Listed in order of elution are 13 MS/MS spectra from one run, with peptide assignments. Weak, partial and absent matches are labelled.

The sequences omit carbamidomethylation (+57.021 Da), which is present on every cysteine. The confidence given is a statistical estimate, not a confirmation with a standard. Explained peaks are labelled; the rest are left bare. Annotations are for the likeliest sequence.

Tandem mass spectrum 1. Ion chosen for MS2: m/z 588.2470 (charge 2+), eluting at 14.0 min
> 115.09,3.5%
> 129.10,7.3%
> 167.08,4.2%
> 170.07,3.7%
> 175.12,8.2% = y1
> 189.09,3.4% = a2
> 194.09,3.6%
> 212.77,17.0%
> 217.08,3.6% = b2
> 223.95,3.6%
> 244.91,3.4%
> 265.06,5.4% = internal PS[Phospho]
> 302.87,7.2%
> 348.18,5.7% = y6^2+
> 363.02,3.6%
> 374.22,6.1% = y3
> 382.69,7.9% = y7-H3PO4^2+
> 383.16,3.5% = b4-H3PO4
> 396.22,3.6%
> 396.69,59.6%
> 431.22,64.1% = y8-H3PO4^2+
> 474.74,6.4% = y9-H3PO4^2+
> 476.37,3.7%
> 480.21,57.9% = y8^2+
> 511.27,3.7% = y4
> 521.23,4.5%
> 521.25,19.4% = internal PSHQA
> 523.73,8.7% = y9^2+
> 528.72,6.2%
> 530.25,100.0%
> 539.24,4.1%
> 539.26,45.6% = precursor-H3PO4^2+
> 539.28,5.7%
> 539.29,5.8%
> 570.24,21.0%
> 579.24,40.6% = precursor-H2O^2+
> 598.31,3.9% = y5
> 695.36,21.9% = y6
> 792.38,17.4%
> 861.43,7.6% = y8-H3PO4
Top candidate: ESPS[Phospho]PSHQAR
Confidence: 0.99

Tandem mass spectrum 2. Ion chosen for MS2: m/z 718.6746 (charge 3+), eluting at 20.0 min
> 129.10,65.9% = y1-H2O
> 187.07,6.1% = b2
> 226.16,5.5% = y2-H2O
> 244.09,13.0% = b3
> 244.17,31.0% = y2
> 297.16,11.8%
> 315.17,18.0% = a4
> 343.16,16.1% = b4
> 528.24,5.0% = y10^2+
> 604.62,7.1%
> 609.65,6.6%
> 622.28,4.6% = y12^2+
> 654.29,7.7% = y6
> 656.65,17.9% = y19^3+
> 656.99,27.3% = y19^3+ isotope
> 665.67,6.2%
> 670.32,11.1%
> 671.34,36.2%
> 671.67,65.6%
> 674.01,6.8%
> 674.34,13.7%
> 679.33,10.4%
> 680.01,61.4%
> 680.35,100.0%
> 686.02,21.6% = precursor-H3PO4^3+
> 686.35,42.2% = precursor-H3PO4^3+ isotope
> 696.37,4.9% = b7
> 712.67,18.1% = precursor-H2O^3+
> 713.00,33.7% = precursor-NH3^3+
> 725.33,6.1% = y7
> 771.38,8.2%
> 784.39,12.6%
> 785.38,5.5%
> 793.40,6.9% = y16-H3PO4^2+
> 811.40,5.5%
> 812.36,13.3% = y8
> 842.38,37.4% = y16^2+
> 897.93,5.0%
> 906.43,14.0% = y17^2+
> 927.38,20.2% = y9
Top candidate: ADGVKPQTNSTKN[Deamidated]SAAATS[Phospho]PK
Confidence: 0.90

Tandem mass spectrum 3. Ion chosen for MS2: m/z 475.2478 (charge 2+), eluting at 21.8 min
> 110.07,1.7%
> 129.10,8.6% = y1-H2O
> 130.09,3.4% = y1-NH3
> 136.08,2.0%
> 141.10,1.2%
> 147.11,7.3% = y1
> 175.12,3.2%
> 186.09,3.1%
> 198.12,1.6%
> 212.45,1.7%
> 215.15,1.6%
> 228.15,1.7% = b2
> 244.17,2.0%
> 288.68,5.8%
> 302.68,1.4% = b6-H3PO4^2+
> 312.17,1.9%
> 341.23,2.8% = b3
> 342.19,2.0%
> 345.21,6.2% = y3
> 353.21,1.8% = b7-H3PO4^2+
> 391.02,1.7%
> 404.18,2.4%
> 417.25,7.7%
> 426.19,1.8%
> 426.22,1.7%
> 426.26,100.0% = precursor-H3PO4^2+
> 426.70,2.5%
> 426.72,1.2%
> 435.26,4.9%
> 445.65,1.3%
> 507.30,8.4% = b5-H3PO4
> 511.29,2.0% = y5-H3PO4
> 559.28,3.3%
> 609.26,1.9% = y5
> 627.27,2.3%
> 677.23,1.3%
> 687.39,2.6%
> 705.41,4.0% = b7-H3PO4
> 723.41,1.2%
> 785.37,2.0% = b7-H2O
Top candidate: ARLPS[Phospho]PTK
Confidence: 0.99

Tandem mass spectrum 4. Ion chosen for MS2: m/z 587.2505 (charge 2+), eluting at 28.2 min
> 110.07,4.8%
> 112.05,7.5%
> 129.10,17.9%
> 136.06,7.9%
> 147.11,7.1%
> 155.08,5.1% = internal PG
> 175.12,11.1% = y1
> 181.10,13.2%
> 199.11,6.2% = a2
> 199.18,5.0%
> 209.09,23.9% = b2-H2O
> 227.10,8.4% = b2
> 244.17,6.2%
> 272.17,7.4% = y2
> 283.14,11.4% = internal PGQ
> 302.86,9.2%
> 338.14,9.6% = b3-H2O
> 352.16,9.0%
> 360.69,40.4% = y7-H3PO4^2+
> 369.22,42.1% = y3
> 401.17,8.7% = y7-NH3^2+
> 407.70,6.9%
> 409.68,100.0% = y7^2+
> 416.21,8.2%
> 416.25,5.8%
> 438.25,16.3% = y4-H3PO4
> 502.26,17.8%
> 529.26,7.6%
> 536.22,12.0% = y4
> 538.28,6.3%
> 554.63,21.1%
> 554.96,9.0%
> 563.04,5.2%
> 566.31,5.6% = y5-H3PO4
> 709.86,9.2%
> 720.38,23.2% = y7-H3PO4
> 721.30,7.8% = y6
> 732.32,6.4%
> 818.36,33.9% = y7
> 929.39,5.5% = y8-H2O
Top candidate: EPEPGQS[Phospho]PPR
Confidence: 0.99

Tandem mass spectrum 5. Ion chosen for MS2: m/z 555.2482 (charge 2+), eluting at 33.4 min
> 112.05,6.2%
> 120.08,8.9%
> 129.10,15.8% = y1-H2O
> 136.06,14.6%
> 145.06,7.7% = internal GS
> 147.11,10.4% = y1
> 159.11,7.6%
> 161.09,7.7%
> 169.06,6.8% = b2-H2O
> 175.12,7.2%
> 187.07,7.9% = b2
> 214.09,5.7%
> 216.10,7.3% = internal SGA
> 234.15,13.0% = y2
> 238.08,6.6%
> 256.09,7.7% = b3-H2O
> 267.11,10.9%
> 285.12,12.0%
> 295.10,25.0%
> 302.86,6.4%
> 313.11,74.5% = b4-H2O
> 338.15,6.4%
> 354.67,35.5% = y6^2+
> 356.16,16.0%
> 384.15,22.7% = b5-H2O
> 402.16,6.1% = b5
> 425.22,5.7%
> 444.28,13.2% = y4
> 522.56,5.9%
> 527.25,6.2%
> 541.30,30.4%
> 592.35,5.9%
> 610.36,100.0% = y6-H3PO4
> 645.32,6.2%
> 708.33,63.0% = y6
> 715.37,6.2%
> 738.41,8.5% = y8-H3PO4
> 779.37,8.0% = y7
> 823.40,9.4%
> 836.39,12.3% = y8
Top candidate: EGSGAPS[Phospho]PLSK
Confidence: 0.99

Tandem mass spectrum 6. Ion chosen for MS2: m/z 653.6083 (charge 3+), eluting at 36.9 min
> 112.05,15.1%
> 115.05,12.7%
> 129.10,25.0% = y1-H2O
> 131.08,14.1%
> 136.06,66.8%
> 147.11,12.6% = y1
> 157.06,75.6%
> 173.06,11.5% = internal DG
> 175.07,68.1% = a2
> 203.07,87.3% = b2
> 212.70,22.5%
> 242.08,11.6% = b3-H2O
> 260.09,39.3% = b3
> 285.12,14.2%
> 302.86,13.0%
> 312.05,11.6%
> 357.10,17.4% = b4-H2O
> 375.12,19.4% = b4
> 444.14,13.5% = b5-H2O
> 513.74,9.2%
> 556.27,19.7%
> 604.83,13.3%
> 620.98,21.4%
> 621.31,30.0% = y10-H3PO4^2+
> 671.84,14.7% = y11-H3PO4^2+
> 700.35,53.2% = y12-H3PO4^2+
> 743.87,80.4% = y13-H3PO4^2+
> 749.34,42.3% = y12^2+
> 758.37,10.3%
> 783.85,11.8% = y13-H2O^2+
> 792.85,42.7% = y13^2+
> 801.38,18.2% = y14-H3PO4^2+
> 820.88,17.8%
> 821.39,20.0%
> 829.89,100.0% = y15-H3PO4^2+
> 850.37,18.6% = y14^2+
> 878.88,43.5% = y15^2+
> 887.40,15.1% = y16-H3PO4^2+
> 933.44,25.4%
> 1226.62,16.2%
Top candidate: SDGDSGTCS[Phospho]PLRHSFQK
Confidence: 0.55
Not ruled out: SDGDSGTCSPLRHS[Phospho]FQK, 0.45

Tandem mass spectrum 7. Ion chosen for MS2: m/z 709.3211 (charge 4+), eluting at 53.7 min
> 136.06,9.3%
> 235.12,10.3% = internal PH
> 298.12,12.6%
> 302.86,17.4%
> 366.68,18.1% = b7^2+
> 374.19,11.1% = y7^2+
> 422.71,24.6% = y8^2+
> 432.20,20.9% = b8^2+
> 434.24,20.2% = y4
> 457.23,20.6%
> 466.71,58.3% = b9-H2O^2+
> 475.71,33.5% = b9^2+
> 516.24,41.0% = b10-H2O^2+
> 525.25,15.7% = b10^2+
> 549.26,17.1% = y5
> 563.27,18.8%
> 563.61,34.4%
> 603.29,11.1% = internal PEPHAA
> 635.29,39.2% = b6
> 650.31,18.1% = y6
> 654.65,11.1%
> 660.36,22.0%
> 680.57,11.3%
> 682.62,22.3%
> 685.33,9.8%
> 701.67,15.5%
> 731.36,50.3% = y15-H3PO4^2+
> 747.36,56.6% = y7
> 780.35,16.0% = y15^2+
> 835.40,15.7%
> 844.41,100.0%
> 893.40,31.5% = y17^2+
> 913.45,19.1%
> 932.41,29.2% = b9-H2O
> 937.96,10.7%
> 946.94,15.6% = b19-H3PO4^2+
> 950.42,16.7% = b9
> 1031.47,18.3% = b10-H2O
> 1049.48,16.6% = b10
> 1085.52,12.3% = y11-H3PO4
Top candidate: TSHHTAPMSVPEPHAATAS[Phospho]PPTDGTTR
Confidence: 0.95

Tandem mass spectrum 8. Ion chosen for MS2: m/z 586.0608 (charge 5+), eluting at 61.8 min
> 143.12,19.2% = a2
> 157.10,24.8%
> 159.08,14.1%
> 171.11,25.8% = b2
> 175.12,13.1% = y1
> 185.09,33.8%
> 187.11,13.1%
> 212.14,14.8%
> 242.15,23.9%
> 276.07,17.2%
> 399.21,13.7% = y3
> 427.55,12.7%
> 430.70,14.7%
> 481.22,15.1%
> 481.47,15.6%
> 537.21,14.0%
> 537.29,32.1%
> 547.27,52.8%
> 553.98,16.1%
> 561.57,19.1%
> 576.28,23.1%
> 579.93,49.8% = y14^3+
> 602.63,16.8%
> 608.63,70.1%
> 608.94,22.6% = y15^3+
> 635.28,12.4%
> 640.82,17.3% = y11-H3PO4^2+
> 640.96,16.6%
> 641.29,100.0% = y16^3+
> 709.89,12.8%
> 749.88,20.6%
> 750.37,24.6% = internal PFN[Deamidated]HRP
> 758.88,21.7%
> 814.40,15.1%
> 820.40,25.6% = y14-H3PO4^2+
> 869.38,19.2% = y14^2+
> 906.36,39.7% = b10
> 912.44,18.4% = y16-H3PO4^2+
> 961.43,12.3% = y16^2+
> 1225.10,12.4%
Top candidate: VASASAGSCDVPSPFN[Deamidated]HRPGS[Phospho]HLDSHR
Confidence: 0.70

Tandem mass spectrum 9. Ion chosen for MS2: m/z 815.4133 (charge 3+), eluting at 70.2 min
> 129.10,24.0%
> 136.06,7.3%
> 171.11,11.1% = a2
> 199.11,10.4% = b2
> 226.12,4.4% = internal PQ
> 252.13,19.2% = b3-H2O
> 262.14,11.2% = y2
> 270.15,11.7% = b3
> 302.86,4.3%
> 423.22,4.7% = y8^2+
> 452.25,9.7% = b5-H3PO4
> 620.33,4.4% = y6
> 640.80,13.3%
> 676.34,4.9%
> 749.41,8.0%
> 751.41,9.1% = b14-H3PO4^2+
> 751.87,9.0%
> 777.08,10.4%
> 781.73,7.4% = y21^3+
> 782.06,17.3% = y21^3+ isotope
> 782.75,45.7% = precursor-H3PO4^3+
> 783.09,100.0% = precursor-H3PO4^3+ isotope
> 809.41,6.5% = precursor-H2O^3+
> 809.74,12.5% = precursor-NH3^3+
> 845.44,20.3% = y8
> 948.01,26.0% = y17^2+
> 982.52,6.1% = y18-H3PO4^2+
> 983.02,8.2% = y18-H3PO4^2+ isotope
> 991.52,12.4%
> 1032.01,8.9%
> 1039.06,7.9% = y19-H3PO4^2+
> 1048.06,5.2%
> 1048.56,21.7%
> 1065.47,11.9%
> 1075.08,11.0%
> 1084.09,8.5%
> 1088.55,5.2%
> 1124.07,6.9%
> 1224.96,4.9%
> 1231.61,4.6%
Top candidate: TPALS[Phospho]PQRPLTTQQPQSGTLKD
Confidence: 0.85

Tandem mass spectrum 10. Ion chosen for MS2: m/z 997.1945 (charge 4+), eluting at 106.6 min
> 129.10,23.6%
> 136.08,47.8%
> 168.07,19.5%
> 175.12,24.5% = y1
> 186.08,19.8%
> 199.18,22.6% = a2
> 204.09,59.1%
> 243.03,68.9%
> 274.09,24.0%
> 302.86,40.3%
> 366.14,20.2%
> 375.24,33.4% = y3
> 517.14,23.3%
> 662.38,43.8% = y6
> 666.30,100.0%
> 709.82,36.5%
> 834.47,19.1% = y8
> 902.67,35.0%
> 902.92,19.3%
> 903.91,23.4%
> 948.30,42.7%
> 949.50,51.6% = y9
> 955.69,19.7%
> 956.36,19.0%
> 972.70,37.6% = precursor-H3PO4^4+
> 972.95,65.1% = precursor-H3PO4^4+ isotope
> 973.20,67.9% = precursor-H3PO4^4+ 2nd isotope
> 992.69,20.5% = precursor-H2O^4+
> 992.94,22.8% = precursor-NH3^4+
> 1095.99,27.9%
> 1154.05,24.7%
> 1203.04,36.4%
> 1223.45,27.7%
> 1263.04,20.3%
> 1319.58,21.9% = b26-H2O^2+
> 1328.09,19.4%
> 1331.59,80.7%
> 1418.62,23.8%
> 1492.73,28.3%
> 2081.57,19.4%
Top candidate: LLSN[Deamidated]SVDAECEGGSTPRPPEDALSGDS[Phospho]DVDTASTVSLR
Confidence: 0.15
Not ruled out: LLSNSVDAECEGGST[Phospho]PRPPEDALSGDSDVDTASTVSLR isolated at M+1, 0.10; LLS[Phospho]NSVDAECEGGSTPRPPEDALSGDSDVDTASTVSLR isolated at M+1, 0.10; LLSNS[Phospho]VDAECEGGSTPRPPEDALSGDSDVDTASTVSLR isolated at M+1, 0.10

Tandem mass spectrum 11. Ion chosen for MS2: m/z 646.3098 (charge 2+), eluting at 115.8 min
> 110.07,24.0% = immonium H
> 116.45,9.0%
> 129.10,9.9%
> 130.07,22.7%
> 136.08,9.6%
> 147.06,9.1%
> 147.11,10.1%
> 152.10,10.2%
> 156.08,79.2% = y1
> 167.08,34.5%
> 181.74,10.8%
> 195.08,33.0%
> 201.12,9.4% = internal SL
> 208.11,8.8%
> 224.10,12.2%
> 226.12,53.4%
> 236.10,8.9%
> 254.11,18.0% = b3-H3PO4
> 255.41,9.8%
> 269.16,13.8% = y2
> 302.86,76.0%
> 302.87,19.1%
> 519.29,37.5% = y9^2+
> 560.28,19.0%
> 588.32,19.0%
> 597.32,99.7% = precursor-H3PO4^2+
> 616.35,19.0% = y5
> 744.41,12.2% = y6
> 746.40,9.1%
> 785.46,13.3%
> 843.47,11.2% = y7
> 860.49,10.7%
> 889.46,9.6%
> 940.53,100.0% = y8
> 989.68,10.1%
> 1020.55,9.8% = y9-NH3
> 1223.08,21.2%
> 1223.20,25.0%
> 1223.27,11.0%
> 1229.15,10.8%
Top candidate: SS[Phospho]PPVQFSLLH
Confidence: 0.75
Not ruled out: S[Phospho]SPPVQFSLLH, 0.25

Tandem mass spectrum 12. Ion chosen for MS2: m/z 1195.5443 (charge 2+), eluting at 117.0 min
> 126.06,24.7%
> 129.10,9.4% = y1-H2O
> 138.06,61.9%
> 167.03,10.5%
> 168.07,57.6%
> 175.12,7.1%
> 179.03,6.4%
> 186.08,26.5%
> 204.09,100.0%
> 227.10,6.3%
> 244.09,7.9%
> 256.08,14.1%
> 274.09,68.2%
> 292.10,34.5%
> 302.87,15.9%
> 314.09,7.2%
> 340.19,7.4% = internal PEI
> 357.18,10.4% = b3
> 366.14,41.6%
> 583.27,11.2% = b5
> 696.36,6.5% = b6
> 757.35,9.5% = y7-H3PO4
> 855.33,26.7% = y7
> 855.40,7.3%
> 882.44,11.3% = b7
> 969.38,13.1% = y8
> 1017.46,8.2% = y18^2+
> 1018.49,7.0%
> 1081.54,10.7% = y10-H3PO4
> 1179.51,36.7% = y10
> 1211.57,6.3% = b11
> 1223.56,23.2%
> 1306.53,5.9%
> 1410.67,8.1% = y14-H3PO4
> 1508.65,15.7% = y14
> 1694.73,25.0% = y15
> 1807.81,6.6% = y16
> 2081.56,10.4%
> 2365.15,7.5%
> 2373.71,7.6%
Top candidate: LDQPEIWGSGQPINPSMES[Phospho]PK
Confidence: 0.80
Not ruled out: LDQPEIWGSGQPINPS[Phospho]MESPK, 0.10

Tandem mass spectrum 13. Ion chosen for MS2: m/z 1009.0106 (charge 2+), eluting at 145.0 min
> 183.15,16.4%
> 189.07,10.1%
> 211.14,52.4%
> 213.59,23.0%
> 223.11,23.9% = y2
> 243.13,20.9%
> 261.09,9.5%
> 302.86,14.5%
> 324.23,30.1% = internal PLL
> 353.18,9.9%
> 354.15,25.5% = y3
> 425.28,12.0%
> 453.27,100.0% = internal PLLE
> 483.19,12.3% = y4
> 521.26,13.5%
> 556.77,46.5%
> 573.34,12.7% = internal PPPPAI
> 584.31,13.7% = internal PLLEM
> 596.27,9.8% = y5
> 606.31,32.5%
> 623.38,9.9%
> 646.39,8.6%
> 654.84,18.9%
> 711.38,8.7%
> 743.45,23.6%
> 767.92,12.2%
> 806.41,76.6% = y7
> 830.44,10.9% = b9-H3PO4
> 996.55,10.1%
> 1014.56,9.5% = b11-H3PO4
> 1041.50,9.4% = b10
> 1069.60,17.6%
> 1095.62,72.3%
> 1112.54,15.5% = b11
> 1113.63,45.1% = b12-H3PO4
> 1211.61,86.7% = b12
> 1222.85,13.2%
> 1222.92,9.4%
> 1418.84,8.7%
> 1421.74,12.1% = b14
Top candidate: LSTS[Phospho]PPPPAIAVPLLEMGF
Confidence: 0.65
Not ruled out: LST[Phospho]SPPPPAIAVPLLEMGF, 0.15; LS[Phospho]TSPPPPAIAVPLLEMGF, 0.10

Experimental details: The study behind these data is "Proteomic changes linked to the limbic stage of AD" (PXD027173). Source organism: Homo sapiens. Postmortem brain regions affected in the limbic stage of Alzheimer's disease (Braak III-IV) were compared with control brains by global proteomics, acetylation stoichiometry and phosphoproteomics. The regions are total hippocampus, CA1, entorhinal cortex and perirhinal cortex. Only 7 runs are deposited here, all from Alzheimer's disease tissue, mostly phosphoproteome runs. Experimental condition: material: brain tissue, entorhinal cortex; clinical group: Alzheimer's disease (Braak stage III-IV); extract: Fe(III)-IMAC phosphopeptide enrichment. The proteins were cleaved with trypsin. Instrument used: Q Exactive HF. Fragmentation used: HCD.